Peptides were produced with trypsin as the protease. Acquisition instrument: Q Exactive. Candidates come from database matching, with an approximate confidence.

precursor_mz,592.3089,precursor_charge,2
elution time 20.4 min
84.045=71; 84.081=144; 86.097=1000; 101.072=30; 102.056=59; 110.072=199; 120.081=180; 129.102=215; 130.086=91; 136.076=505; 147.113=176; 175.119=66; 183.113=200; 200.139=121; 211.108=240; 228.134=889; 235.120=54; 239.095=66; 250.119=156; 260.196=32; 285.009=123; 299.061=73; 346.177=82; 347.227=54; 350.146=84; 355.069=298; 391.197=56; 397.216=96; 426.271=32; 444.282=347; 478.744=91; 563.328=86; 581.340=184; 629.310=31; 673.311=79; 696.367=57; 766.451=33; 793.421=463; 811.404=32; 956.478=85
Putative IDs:
- LNYPDHPSLK | almost certain
Formula: C54H82N14O16
Precursor mass error: -0.1 ppm
Matched intensity: 77%
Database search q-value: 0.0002
Stretches of unproven order: L1-N2
Ion assignments:
86.10  L/I immonium
228.13  b2
136.08  Y immonium
793.42  y7
444.28  y4
211.11  b2-17
129.10  y1-18
110.07  H immonium
581.34  y5
147.11  y1
84.08  K-17 immonium
200.14  a2
397.22  y7(2+)
130.09  y1-17
478.74  y8(2+)
563.33  y5-18
956.48  y8
350.15  int(PDH)
696.37  y6
391.20  b3
347.23  y3
235.12  int(HP)
426.27  y4-18
260.20  y2